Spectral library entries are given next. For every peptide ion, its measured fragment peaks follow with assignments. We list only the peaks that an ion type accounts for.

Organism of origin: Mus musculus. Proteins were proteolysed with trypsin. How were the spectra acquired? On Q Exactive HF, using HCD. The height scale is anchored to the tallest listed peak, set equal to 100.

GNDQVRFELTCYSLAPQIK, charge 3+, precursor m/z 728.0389
[485.309,100%] y4
[136.076,68%] imm. Y
[556.347,46%] y5
[756.463,45%] y7
[120.081,44%] imm. F
[215.139,43%] internal LT
[129.102,38%] y1-H2O
[147.113,33%] y1
[226.119,28%] internal PQ
[946.435,28%] b8
[669.433,28%] y6
[1059.523,27%] b9
[919.523,26%] y8
[101.071,23%] imm. Q
[243.132,23%] internal EL
[1022.539,19%] y9
[339.204,19%] internal PQI
[242.150,18%] internal QI
[130.086,17%] y1-NH3
[197.129,17%] internal LT-H2O
[102.055,15%] imm. E
[1263.580,14%] b11
[201.123,13%] internal SL
[260.196,13%] y2
[623.291,12%] b11-H2O++
[817.396,12%] b7
[173.129,10%] internal SL-CO
[172.072,8%] b2
[277.118,8%] internal FE
[297.156,8%] internal APQ
[670.331,7%] b6
[410.243,7%] internal LAPQ
[225.123,7%] internal EL-H2O
Estimated probability: 99%

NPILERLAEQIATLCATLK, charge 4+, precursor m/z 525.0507
[749.423,100%] y7
[535.291,77%] y5
[582.822,68%] b10++
[648.376,42%] y6
[101.071,41%] imm. Q
[518.794,40%] b9++
[1164.641,38%] b10
[1036.578,37%] b9
[820.461,33%] y8
[802.450,33%] y8-H2O
[325.187,32%] b3
[147.113,21%] y1
[187.144,19%] internal TL-CO
[183.149,17%] internal PI-CO
[361.244,16%] y3
[432.282,15%] y4
[907.537,15%] b8
[260.197,15%] y2
[308.160,14%] b3-NH3
[212.103,14%] b2
[129.102,13%] y1-H2O
[401.730,12%] y8-H2O++
[454.273,11%] b8++
[574.317,11%] b10-H2O++ M+1
[184.108,11%] a2
[510.284,10%] b9-NH3++
[276.101,10%] internal CAT
[130.086,10%] y1-NH3
[573.820,10%] b10-H2O++
[211.144,8%] internal PI
[102.055,8%] imm. E
[173.093,8%] internal AT
[731.412,8%] y7-H2O
[915.543,8%] y9-H2O
[195.076,7%] b2-NH3
[215.139,7%] internal TL
[258.108,6%] internal EQ
Estimated probability: 99%